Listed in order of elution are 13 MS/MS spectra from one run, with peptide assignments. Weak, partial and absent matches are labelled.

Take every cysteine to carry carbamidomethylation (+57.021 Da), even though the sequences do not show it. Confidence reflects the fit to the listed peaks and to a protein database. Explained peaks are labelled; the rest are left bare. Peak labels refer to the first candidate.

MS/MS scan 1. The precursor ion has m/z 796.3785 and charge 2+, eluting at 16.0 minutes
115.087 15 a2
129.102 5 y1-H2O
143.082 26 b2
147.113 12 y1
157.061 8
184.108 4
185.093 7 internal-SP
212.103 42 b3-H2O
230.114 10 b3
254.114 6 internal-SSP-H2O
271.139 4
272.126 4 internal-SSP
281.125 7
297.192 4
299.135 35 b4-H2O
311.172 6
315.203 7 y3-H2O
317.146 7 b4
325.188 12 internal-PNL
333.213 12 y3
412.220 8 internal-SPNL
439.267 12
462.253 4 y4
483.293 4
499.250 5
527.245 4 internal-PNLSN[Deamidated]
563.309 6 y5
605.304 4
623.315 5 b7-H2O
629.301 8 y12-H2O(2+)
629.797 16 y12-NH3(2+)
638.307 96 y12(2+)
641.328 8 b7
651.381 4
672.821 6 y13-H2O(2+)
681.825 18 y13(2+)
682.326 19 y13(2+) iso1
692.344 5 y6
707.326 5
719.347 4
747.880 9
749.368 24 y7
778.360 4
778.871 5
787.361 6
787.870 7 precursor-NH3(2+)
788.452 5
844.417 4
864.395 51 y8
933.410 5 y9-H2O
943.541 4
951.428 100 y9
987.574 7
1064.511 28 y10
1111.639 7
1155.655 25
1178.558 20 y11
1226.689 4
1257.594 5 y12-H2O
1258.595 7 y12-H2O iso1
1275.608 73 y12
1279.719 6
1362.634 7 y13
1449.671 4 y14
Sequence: AASSPNLSN[Deamidated]GETESVK, 99%
Monoisotopic mass: 1590.7373 Da
Backbone bonds with an ion: 13 of 15
Neutral mass: 1590.742 Da

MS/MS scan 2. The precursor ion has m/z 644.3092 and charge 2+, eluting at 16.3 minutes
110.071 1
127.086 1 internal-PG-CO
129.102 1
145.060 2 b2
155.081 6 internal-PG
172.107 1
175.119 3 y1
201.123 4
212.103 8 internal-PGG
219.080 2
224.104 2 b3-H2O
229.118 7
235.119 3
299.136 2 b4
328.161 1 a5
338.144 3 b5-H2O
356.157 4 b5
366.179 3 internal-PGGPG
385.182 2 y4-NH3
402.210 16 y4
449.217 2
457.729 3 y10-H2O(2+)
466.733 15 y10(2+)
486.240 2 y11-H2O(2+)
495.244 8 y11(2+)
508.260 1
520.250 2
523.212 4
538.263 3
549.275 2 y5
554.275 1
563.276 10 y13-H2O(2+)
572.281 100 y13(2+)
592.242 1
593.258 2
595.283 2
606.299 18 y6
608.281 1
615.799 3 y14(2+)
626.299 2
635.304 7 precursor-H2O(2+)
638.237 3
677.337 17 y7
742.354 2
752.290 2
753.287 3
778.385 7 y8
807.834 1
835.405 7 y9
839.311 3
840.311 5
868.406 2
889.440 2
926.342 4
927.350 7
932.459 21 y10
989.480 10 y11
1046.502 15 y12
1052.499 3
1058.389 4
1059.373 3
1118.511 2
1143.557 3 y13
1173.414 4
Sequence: GSPGGPGTAGFP[Oxidation]GGR, 70%
Neutral mass: 1286.604 Da

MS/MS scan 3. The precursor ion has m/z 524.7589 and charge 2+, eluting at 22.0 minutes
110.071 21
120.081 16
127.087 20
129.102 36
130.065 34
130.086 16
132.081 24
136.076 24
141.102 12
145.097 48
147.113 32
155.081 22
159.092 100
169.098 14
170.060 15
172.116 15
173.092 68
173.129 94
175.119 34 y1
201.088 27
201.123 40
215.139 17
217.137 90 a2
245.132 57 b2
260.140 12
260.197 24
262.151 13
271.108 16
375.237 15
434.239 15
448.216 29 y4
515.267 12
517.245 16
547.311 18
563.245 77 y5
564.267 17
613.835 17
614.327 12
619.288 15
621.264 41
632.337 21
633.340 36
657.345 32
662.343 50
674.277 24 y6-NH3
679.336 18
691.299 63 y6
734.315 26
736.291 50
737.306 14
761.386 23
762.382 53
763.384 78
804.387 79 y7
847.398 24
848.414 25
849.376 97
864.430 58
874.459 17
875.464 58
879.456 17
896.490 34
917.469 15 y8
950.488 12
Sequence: MLLQN[Deamidated]SEGR, 98%
Monoisotopic mass: 1047.5019 Da
Backbone bonds with an ion: 6 of 8
Neutral mass: 1047.503 Da

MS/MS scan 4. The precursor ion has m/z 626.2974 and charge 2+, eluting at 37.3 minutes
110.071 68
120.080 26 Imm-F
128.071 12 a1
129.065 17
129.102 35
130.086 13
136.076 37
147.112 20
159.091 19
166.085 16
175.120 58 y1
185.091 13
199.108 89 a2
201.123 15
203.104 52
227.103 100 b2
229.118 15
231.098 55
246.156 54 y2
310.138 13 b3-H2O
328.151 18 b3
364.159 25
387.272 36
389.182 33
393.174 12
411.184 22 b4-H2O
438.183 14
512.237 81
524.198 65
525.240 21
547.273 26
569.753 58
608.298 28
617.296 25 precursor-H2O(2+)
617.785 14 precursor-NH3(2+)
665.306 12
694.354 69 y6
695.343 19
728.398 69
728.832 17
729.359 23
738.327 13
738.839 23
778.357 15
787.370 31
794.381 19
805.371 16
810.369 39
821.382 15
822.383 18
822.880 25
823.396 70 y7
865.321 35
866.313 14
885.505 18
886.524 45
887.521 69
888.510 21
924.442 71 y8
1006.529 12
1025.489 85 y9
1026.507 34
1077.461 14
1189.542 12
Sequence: [Delta:H(2)C(2)]-EATTEFSVDAR, 90%
Monoisotopic mass: 1250.5779 Da
Backbone bonds with an ion: 6 of 10
Neutral mass: 1250.580 Da

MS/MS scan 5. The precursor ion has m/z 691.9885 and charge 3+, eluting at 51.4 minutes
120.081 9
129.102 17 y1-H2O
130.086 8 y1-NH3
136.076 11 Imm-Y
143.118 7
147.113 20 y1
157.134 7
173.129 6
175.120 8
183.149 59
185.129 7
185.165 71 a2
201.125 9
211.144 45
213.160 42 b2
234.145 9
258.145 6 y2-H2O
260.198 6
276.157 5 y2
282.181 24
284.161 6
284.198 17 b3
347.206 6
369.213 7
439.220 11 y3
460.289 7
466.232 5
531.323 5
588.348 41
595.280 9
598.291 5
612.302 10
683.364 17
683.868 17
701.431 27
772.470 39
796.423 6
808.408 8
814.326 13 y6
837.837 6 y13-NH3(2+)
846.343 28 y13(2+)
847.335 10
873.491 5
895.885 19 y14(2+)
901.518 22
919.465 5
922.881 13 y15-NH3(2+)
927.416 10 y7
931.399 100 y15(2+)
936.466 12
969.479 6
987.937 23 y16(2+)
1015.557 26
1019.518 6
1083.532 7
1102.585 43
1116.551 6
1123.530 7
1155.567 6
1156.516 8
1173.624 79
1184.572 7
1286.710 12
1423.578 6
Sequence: VLAVNQENEQLMEDYEK with a sodium ion in place of a proton (+21.982 Da); the site is not settled, 90%
Neutral mass: 2072.944 Da

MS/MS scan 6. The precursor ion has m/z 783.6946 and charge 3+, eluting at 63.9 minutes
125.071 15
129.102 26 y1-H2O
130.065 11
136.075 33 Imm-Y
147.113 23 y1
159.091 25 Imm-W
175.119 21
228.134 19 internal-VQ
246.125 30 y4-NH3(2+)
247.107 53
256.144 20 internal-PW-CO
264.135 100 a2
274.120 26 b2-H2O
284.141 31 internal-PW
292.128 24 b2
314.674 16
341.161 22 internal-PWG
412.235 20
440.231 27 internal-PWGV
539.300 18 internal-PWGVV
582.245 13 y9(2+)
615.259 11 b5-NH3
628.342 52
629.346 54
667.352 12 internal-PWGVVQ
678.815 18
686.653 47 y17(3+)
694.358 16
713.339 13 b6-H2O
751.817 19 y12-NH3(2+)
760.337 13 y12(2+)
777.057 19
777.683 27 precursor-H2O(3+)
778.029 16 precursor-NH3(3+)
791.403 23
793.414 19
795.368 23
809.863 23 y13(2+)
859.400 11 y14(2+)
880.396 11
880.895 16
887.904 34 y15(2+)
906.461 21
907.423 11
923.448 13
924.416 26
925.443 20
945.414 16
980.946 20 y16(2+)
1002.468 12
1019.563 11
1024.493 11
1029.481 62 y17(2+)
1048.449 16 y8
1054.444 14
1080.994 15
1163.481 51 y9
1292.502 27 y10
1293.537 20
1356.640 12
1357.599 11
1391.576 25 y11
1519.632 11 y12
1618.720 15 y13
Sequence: QYPWGVVQVEN[Deamidated]ENHCDFVK, 95%; alternatively QYPWGVVQVENEN[Deamidated]HCDFVK, 5%
The peaks do not settle the modification site.
Monoisotopic mass: 2348.0532 Da
Backbone bonds with an ion: 11 of 18
Neutral mass: 2348.062 Da

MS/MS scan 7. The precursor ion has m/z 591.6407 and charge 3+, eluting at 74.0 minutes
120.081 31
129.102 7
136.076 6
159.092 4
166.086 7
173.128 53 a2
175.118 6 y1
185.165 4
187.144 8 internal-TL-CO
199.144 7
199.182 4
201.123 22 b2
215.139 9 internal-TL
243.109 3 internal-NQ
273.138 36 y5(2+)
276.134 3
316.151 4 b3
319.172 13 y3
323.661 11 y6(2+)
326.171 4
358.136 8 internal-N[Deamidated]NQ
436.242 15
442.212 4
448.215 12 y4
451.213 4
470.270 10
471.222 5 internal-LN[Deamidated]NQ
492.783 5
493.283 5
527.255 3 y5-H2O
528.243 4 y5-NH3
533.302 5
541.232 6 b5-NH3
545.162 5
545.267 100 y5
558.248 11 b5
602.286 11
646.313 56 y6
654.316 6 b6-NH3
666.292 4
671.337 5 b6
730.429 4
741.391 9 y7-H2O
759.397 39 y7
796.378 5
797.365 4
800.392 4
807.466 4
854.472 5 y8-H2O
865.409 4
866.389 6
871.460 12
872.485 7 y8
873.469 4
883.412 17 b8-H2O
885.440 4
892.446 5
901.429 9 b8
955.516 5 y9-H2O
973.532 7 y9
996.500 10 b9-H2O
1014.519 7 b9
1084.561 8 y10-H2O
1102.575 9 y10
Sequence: SLN[Deamidated]NQIETLLTPEGSR, 90%; alternatively SLNN[Deamidated]QIETLLTPEGSR, 5%
The peaks do not settle the modification site.
Monoisotopic mass: 1771.8952 Da
Backbone bonds with an ion: 12 of 15
Neutral mass: 1771.900 Da

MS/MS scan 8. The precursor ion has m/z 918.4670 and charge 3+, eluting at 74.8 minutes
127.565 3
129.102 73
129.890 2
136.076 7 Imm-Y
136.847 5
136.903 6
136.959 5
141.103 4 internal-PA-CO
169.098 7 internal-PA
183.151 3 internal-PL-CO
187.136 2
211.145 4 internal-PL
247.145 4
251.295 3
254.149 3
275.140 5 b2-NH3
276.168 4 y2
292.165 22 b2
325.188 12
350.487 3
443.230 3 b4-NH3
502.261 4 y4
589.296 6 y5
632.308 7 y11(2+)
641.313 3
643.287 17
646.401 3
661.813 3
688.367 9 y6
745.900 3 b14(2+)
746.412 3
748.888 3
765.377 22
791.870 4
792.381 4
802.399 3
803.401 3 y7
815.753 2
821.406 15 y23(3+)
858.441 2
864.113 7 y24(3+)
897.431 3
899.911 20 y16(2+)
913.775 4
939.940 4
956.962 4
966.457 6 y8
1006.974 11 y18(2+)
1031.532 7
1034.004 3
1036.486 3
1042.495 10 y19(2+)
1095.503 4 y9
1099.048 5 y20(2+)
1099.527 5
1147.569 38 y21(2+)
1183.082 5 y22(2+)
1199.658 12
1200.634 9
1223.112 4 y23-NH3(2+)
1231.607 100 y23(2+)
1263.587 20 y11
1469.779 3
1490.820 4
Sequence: YKPAPLATLPSTLDPAEYDVSPETR, carrying a sodium ion in place of a proton (+21.982 Da) at an undetermined site, 90%
Neutral mass: 2752.379 Da

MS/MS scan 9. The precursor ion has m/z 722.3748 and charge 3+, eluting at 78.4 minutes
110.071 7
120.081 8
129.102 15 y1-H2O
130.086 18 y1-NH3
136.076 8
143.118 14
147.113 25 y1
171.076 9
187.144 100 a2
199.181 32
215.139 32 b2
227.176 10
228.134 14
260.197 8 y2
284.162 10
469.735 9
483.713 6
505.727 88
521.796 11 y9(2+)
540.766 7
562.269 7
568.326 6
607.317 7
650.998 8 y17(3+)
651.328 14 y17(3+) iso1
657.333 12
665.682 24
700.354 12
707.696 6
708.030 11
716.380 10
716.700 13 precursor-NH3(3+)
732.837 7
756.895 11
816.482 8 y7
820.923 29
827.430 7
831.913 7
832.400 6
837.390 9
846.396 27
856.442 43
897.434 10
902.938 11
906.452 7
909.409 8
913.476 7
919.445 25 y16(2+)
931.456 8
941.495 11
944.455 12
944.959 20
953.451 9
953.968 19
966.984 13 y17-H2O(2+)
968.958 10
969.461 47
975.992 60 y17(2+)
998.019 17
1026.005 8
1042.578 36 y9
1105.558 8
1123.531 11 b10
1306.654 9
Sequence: TILSNQTVDIPENVEITLK with a calcium ion in place of two protons (+37.947 Da) (unlocalised), 40%
Neutral mass: 2164.103 Da

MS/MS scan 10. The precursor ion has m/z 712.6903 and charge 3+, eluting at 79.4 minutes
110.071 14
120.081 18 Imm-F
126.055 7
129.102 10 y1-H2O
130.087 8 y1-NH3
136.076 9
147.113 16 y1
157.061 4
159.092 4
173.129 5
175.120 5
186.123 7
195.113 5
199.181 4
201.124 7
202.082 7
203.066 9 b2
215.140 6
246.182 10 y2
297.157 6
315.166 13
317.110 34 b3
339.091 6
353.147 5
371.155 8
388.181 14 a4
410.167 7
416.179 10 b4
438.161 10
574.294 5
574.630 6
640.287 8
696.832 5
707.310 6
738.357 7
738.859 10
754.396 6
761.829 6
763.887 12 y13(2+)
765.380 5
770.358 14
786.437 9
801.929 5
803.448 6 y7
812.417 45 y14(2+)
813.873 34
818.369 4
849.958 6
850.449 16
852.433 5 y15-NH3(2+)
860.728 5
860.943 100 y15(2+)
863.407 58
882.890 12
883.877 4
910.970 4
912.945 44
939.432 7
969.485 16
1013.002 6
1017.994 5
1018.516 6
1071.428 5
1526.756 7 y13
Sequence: SDNVPPPTDLQFVELTDVK + a sodium ion in place of a proton (+21.982 Da) (site open), 40%
Neutral mass: 2135.049 Da

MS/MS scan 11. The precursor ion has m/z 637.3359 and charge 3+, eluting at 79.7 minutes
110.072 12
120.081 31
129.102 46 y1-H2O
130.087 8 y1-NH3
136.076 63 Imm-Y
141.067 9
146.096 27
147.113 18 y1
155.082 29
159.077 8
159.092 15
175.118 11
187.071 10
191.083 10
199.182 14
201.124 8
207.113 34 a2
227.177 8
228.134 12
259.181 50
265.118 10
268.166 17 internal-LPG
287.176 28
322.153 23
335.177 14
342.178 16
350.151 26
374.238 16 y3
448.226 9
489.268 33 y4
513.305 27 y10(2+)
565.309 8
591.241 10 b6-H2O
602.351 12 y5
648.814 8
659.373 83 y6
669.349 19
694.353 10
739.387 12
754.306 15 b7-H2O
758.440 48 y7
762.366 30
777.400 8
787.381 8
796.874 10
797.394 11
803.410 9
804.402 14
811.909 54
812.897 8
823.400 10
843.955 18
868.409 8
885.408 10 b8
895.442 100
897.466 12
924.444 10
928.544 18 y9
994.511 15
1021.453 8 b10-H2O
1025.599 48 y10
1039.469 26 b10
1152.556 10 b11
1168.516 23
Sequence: AYDGTTYLPGIVGLN[Deamidated]NIK, 95%
Monoisotopic mass: 1908.9833 Da
Backbone bonds with an ion: 9 of 17
Neutral mass: 1908.986 Da

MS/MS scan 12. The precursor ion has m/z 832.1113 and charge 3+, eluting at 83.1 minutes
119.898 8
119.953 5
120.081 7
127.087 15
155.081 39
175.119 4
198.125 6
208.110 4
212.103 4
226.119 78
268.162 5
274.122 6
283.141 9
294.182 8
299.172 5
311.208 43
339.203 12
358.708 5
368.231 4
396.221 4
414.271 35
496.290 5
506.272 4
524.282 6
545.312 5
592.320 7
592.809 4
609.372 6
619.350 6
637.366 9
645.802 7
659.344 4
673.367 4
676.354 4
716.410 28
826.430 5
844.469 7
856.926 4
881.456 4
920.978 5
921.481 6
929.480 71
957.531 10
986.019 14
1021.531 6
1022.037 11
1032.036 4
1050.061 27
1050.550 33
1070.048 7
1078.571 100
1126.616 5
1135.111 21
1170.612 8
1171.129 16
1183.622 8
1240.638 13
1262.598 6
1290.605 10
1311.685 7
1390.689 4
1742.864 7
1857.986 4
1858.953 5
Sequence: unassigned
Neutral mass: 2493.312 Da

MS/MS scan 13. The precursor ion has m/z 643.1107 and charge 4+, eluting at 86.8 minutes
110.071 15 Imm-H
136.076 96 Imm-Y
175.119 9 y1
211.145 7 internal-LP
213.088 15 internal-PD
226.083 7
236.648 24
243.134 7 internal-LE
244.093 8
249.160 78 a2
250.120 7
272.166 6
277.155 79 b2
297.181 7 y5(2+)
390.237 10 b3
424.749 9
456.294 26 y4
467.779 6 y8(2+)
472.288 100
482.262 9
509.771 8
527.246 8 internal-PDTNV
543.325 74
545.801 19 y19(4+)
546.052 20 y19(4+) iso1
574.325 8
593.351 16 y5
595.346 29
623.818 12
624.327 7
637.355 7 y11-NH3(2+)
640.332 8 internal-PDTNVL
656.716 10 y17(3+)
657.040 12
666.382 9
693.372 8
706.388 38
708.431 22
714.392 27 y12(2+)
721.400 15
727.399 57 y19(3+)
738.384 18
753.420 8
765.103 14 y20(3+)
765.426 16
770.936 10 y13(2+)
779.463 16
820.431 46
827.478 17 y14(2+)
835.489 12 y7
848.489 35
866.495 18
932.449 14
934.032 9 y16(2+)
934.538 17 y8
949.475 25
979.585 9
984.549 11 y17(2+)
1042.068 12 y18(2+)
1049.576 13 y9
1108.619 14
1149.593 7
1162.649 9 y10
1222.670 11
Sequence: YLLPDTNVLLHQIDVLEHPAIR, 99%
Monoisotopic mass: 2568.4064 Da
Backbone bonds with an ion: 15 of 21
Neutral mass: 2568.414 Da

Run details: organism=Mus musculus. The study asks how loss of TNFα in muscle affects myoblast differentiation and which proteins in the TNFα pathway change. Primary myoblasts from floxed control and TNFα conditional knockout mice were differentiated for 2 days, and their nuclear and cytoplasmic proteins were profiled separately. Recorded for this sample: material: primary myoblasts; genotype: floxed control (Tnf flox); time: 2 days differentiation; extract: nuclear protein fraction. Digest: trypsin. The instrument in this experiment was Orbitrap Exploris 480; ions were fragmented by HCD.